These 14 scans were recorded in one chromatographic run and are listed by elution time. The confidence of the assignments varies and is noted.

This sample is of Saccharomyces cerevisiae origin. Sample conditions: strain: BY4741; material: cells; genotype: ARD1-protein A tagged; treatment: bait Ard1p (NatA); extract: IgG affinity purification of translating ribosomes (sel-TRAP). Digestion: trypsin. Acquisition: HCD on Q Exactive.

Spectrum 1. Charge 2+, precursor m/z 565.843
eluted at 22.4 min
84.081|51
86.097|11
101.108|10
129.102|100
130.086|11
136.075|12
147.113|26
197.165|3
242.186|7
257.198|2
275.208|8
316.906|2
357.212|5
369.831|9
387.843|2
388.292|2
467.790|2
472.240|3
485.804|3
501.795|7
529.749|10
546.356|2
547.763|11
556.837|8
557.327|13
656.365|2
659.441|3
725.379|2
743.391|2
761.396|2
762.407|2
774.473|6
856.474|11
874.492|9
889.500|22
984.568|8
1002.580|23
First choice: KLDDLASLKK [99%]
Matched intensity: 84% | Bond coverage: 9 of 9 | Order taken from the database: none
Annotated peaks:
84.081|51 imm. K-NH3
86.097|11 imm. L/I
101.108|10 a1
129.102|100 y1-H2O
130.086|11 y1-NH3
136.075|12 unassigned
147.113|26 y1
197.165|3 unassigned
242.186|7 b2
257.198|2 y2-H2O
275.208|8 y2
316.906|2 unassigned
357.212|5 b3
369.831|9 unassigned
387.843|2 unassigned
388.292|2 y3
467.790|2 unassigned
472.240|3 b4
485.804|3 unassigned
501.795|7 y9^2
529.749|10 unassigned
546.356|2 y5
547.763|11 unassigned
556.837|8 parent-H2O^2
557.327|13 parent-NH3^2
656.365|2 b6
659.441|3 y6
725.379|2 b7-H2O
743.391|2 b7
761.396|2 unassigned
762.407|2 unassigned
774.473|6 y7
856.474|11 b8
874.492|9 unassigned
889.500|22 y8
984.568|8 b9
1002.580|23 y9

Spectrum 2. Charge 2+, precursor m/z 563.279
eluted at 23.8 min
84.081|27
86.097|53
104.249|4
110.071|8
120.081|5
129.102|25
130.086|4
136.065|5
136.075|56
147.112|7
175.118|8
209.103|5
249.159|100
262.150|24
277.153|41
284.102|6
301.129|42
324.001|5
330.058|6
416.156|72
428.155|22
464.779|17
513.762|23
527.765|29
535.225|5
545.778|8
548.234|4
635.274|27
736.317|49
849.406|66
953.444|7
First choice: YIITSGNDSR [99%]
Matched intensity: 56% | Bond coverage: 6 of 9 | Order taken from the database: Y1-I2, G6-D8
Annotated peaks:
84.081|27 unassigned
86.097|53 imm. L/I
104.249|4 unassigned
110.071|8 unassigned
120.081|5 unassigned
129.102|25 unassigned
130.086|4 unassigned
136.065|5 unassigned
136.075|56 imm. Y
147.112|7 unassigned
175.118|8 y1
209.103|5 unassigned
249.159|100 a2
262.150|24 y2
277.153|41 b2
284.102|6 unassigned
301.129|42 unassigned
324.001|5 unassigned
330.058|6 unassigned
416.156|72 unassigned
428.155|22 unassigned
464.779|17 unassigned
513.762|23 unassigned
527.765|29 unassigned
535.225|5 unassigned
545.778|8 unassigned
548.234|4 y5
635.274|27 y6
736.317|49 y7
849.406|66 y8
953.444|7 unassigned

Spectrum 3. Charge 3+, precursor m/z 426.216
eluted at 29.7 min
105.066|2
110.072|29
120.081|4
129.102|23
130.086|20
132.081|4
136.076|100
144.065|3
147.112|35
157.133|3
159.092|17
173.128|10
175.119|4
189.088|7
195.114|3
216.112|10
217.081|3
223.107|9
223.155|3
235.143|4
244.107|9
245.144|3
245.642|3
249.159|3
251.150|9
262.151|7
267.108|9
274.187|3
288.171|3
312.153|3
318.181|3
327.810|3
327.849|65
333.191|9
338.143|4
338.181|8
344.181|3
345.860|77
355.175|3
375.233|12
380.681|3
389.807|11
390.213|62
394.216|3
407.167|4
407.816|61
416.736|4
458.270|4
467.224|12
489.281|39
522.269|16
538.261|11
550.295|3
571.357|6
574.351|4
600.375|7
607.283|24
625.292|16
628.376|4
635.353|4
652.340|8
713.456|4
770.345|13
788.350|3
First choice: SIHEASYVGWK [99%]
Matched intensity: 57% | Bond coverage: 8 of 10 | Order taken from the database: S1-H3
Annotated peaks:
105.066|2 unassigned
110.072|29 imm. H
120.081|4 unassigned
129.102|23 y1-H2O
130.086|20 y1-NH3
132.081|4 unassigned
136.076|100 imm. Y
144.065|3 unassigned
147.112|35 y1
157.133|3 unassigned
159.092|17 imm. W
173.128|10 a2
175.119|4 unassigned
189.088|7 unassigned
195.114|3 unassigned
216.112|10 int(GW-CO)
217.081|3 unassigned
223.107|9 unassigned
223.155|3 int(IH-CO)
235.143|4 unassigned
244.107|9 int(GW)
245.144|3 y4^2
245.642|3 unassigned
249.159|3 unassigned
251.150|9 int(IH)
262.151|7 unassigned
267.108|9 int(HE)
274.187|3 unassigned
288.171|3 unassigned
312.153|3 unassigned
318.181|3 unassigned
327.810|3 unassigned
327.849|65 unassigned
333.191|9 y2
338.143|4 int(HEA)
338.181|8 b3
344.181|3 unassigned
345.860|77 unassigned
355.175|3 unassigned
375.233|12 unassigned
380.681|3 unassigned
389.807|11 unassigned
390.213|62 y3
394.216|3 unassigned
407.167|4 unassigned
407.816|61 unassigned
416.736|4 unassigned
458.270|4 unassigned
467.224|12 b4
489.281|39 y4
522.269|16 unassigned
538.261|11 b5
550.295|3 unassigned
571.357|6 unassigned
574.351|4 unassigned
600.375|7 unassigned
607.283|24 b6-H2O
625.292|16 b6
628.376|4 unassigned
635.353|4 unassigned
652.340|8 y5
713.456|4 unassigned
770.345|13 b7-H2O
788.350|3 b7

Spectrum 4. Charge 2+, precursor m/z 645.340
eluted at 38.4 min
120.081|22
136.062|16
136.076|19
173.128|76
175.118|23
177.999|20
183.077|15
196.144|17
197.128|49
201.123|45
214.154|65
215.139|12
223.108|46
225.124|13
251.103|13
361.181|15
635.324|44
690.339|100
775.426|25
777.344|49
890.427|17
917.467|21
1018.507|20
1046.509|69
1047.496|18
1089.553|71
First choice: SIANEESSLALR [90%]
Matched intensity: 29% | Bond coverage: 4 of 11 | Order taken from the database: S1-I2, N4-E5, E6-L11
Annotated peaks:
120.081|22 unassigned
136.062|16 unassigned
136.076|19 unassigned
173.128|76 a2
175.118|23 y1
177.999|20 unassigned
183.077|15 unassigned
196.144|17 unassigned
197.128|49 unassigned
201.123|45 b2
214.154|65 unassigned
215.139|12 unassigned
223.108|46 unassigned
225.124|13 unassigned
251.103|13 unassigned
361.181|15 unassigned
635.324|44 unassigned
690.339|100 unassigned
775.426|25 y7
777.344|49 unassigned
890.427|17 unassigned
917.467|21 unassigned
1018.507|20 y9
1046.509|69 unassigned
1047.496|18 unassigned
1089.553|71 y10

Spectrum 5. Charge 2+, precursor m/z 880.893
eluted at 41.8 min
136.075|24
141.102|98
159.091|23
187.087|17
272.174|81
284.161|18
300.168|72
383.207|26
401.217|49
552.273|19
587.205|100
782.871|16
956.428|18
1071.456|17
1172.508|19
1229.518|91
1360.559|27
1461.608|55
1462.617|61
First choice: IWTMGTDSSTEQNYK [99%]
Matched intensity: 70% | Bond coverage: 7 of 14 | Order taken from the database: I1-W2, S8-E11, Q12-K15
Annotated peaks:
136.075|24 imm. Y
141.102|98 unassigned
159.091|23 imm. W
187.087|17 unassigned
272.174|81 a2
284.161|18 unassigned
300.168|72 b2
383.207|26 b3-H2O
401.217|49 b3
552.273|19 y4
587.205|100 unassigned
782.871|16 unassigned
956.428|18 y8
1071.456|17 y9
1172.508|19 y10
1229.518|91 y11
1360.559|27 y12
1461.608|55 y13
1462.617|61 y13 iso1

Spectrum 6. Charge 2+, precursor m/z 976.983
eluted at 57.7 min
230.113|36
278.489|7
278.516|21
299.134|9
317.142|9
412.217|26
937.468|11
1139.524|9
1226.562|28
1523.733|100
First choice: QTSLPSLSSDSSLSMSIGR [90%]
Matched intensity: 89% | Bond coverage: 6 of 18 | Order taken from the database: Q1-T2, P5-L7, S9-D10, S11-R19
Annotated peaks:
230.113|36 b2
278.489|7 unassigned
278.516|21 unassigned
299.134|9 b3-H2O
317.142|9 b3
412.217|26 b4-H2O
937.468|11 y9
1139.524|9 y11
1226.562|28 y12
1523.733|100 y15

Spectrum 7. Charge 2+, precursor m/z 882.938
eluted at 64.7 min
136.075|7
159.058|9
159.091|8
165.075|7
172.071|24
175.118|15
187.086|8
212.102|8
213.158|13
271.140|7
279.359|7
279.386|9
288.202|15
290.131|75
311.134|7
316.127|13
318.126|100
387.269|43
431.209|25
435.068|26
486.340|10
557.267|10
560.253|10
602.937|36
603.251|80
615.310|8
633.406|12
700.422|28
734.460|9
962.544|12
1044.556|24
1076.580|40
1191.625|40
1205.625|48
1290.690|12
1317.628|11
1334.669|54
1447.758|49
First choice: MWLEENNNTFVVIR [99%]
Matched intensity: 60% | Bond coverage: 11 of 13 | Order taken from the database: M1-W2
Annotated peaks:
136.075|7 unassigned
159.058|9 unassigned
159.091|8 imm. W
165.075|7 unassigned
172.071|24 unassigned
175.118|15 y1
187.086|8 unassigned
212.102|8 unassigned
213.158|13 int(VI)
271.140|7 unassigned
279.359|7 unassigned
279.386|9 unassigned
288.202|15 y2
290.131|75 a2
311.134|7 unassigned
316.127|13 unassigned
318.126|100 b2
387.269|43 y3
431.209|25 b3
435.068|26 unassigned
486.340|10 y4
557.267|10 unassigned
560.253|10 b4
602.937|36 unassigned
603.251|80 unassigned
615.310|8 unassigned
633.406|12 y5
700.422|28 unassigned
734.460|9 y6
962.544|12 y8
1044.556|24 unassigned
1076.580|40 y9
1191.625|40 unassigned
1205.625|48 y10
1290.690|12 unassigned
1317.628|11 y11-NH3
1334.669|54 y11
1447.758|49 y12

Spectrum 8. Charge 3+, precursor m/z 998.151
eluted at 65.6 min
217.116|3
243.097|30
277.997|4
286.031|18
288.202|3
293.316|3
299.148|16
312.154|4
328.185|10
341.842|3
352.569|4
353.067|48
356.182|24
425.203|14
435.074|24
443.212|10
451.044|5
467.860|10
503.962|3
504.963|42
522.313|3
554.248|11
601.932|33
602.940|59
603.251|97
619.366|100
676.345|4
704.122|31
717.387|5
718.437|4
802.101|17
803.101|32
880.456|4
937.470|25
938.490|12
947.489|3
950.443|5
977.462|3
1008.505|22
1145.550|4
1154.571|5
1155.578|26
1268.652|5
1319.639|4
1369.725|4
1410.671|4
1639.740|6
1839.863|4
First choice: (+42.01)-AELSEQVQNLSINDNNENGYVPPHLR [90%]
Matched intensity: 27% | Bond coverage: 8 of 25 | Order taken from the database: A1-E2, E5-L10, S11-Y20, P23-H24, L25-R26
Annotated peaks:
217.116|3 unassigned
243.097|30 b2
277.997|4 unassigned
286.031|18 unassigned
288.202|3 y2
293.316|3 unassigned
299.148|16 unassigned
312.154|4 unassigned
328.185|10 a3
341.842|3 unassigned
352.569|4 unassigned
353.067|48 unassigned
356.182|24 b3
425.203|14 b4-H2O
435.074|24 unassigned
443.212|10 b4
451.044|5 unassigned
467.860|10 unassigned
503.962|3 unassigned
504.963|42 unassigned
522.313|3 y4
554.248|11 b5-H2O
601.932|33 unassigned
602.940|59 unassigned
603.251|97 unassigned
619.366|100 y5
676.345|4 unassigned
704.122|31 unassigned
717.387|5 unassigned
718.437|4 y6
802.101|17 unassigned
803.101|32 unassigned
880.456|4 unassigned
937.470|25 unassigned
938.490|12 unassigned
947.489|3 unassigned
950.443|5 unassigned
977.462|3 unassigned
1008.505|22 unassigned
1145.550|4 unassigned
1154.571|5 b10
1155.578|26 unassigned
1268.652|5 unassigned
1319.639|4 unassigned
1369.725|4 unassigned
1410.671|4 unassigned
1639.740|6 unassigned
1839.863|4 unassigned

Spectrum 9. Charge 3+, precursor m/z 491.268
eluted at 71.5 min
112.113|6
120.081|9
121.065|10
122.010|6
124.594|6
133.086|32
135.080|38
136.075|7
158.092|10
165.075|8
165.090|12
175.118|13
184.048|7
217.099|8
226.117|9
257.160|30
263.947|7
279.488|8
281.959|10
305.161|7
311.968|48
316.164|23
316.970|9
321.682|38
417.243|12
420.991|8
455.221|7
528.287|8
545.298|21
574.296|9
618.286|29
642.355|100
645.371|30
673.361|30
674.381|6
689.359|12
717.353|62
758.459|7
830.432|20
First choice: GTRLDVGDLEAGLR [90%]
Matched intensity: 28% | Bond coverage: 4 of 13 | Order taken from the database: G1-R3, L4-V6, G7-L9, E10-L13
Annotated peaks:
112.113|6 unassigned
120.081|9 unassigned
121.065|10 unassigned
122.010|6 unassigned
124.594|6 unassigned
133.086|32 unassigned
135.080|38 unassigned
136.075|7 unassigned
158.092|10 b3^2
165.075|8 unassigned
165.090|12 unassigned
175.118|13 y1
184.048|7 unassigned
217.099|8 unassigned
226.117|9 unassigned
257.160|30 unassigned
263.947|7 unassigned
279.488|8 unassigned
281.959|10 unassigned
305.161|7 unassigned
311.968|48 unassigned
316.164|23 unassigned
316.970|9 unassigned
321.682|38 b6^2
417.243|12 unassigned
420.991|8 unassigned
455.221|7 unassigned
528.287|8 unassigned
545.298|21 y5
574.296|9 unassigned
618.286|29 unassigned
642.355|100 b6
645.371|30 unassigned
673.361|30 unassigned
674.381|6 unassigned
689.359|12 unassigned
717.353|62 unassigned
758.459|7 unassigned
830.432|20 y8

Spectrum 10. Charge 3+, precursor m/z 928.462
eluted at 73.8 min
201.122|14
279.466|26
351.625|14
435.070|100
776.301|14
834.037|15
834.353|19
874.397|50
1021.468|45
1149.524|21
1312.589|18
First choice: SITPPVTISNLSNFYQFNENINDR [60%]; alternatively another sequence or form [40%]
Annotated peaks:
201.122|14 b2
279.466|26 unassigned
351.625|14 unassigned
435.070|100 unassigned
776.301|14 unassigned
834.037|15 unassigned
834.353|19 unassigned
874.397|50 y7
1021.468|45 y8
1149.524|21 y9
1312.589|18 y10

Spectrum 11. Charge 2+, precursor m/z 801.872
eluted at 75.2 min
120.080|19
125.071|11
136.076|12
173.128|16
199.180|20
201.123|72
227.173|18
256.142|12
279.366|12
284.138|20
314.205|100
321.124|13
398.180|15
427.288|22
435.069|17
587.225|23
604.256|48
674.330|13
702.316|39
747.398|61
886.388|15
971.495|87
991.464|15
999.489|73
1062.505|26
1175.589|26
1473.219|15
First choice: RMWPMPSLPWNGM [90%]
Matched intensity: 38% | Bond coverage: 3 of 12 | Order taken from the database: R1-M5, P6-L8, P9-W10, N11-M13
Annotated peaks:
120.080|19 unassigned
125.071|11 unassigned
136.076|12 unassigned
173.128|16 unassigned
199.180|20 unassigned
201.123|72 unassigned
227.173|18 unassigned
256.142|12 unassigned
279.366|12 unassigned
284.138|20 unassigned
314.205|100 unassigned
321.124|13 y3
398.180|15 int(PWN)
427.288|22 unassigned
435.069|17 unassigned
587.225|23 y5-NH3
604.256|48 y5
674.330|13 a5
702.316|39 b5
747.398|61 unassigned
886.388|15 unassigned
971.495|87 a8
991.464|15 unassigned
999.489|73 b8
1062.505|26 unassigned
1175.589|26 unassigned
1473.219|15 unassigned
Likely interfering peptide: SLLILAEDPFLENK, 2+, precursor 801.44. Ions: b2 201.123, b3 314.205, b4 427.288, y9 1062.505, y10 1175.589

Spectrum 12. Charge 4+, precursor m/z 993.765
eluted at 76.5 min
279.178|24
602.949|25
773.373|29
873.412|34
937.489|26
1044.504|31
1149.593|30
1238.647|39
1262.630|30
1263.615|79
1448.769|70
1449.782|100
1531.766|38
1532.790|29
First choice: RISFFAQSLSTPIPEPLPVDNMPTFTVLTPHYAER [60%]; alternatively another sequence or form [40%]
Annotated peaks:
279.178|24 unassigned
602.949|25 unassigned
773.373|29 unassigned
873.412|34 y7
937.489|26 b8
1044.504|31 y18^2
1149.593|30 y20^2
1238.647|39 b11
1262.630|30 y22^2
1263.615|79 unassigned
1448.769|70 b13
1449.782|100 b13 iso1
1531.766|38 y13
1532.790|29 unassigned

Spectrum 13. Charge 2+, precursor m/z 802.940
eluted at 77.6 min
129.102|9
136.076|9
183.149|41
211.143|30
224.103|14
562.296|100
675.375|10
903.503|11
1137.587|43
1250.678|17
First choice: GSPILSFDILPGFNK [90%]
Matched intensity: 97% | Bond coverage: 5 of 14 | Order taken from the database: G1-I4, S6-F7, D8-I9, P11-K15
Annotated peaks:
129.102|9 y1-H2O
136.076|9 unassigned
183.149|41 int(PI-CO)
211.143|30 int(PI)
224.103|14 b3-H2O
562.296|100 y5
675.375|10 y6
903.503|11 y8
1137.587|43 y10
1250.678|17 y11

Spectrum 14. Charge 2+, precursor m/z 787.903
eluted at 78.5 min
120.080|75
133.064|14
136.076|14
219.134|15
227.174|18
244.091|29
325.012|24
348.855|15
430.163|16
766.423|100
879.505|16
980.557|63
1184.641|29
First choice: ENFGFTIPIFYAR [90%]
Matched intensity: 76% | Bond coverage: 5 of 12 | Order taken from the database: E1-N2, G4-F5, P8-R13
Annotated peaks:
120.080|75 imm. F
133.064|14 unassigned
136.076|14 imm. Y
219.134|15 unassigned
227.174|18 unassigned
244.091|29 b2
325.012|24 unassigned
348.855|15 unassigned
430.163|16 unassigned
766.423|100 y6
879.505|16 y7
980.557|63 y8
1184.641|29 y10